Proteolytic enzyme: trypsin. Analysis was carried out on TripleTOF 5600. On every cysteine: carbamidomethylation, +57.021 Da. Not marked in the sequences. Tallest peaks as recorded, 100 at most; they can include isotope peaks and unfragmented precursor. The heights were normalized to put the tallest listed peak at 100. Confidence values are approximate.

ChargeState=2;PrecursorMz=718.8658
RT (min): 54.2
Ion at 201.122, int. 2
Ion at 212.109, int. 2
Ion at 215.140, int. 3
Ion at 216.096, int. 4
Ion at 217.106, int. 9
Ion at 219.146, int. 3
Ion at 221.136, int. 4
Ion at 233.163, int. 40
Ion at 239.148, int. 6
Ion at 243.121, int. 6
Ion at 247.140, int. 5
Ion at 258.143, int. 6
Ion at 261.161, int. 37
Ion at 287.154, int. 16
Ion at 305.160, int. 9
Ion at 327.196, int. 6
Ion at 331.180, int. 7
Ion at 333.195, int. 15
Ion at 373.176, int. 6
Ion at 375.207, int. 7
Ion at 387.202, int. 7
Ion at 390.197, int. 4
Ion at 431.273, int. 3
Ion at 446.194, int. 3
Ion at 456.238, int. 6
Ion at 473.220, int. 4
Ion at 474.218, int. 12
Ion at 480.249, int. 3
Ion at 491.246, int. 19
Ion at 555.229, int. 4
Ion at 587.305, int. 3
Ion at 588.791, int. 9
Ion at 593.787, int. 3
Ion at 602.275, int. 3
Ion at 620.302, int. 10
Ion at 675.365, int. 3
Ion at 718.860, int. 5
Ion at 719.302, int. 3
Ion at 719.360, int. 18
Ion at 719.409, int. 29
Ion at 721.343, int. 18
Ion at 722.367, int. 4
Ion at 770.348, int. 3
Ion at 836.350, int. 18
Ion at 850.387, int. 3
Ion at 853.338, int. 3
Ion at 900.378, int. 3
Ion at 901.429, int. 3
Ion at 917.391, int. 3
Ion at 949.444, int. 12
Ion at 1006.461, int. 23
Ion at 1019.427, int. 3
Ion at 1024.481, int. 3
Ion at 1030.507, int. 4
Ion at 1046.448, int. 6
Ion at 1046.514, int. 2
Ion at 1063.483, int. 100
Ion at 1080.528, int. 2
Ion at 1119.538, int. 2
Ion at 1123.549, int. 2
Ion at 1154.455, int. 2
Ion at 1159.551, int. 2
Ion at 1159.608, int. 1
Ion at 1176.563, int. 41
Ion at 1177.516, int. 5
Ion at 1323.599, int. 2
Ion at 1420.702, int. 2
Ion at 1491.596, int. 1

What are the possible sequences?
LFIGGLDTETNEK
Confidence in the match: 99%
Not ruled out: n/a

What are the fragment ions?
* 1063.483 = y_10
* 1176.563 = y_11
* 233.163 = a_2
* 261.161 = b_2
* 1006.461 = y_9
* 491.246 = y_4
* 721.343 = y_6
* 836.350 = y_7
* 474.218 = y_4-NH3
* 949.444 = y_8
* 588.791 = y_11++
* 1046.448 = y_10-NH3
* 258.143 = y_2-H2O
* 373.176 = y_3-NH3
* 718.860 = parent++
* 216.096 = internal-TN
* 390.197 = y_3
* 431.273 = b_4
* 602.275 = y_5-H2O
* 1159.551 = y_11-NH3

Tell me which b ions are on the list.
b2 and b4.

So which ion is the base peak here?
The peak at m/z 1063.483 is assigned to y_10, which represents the last 10 residues (GGLDTETNEK), charge 1+.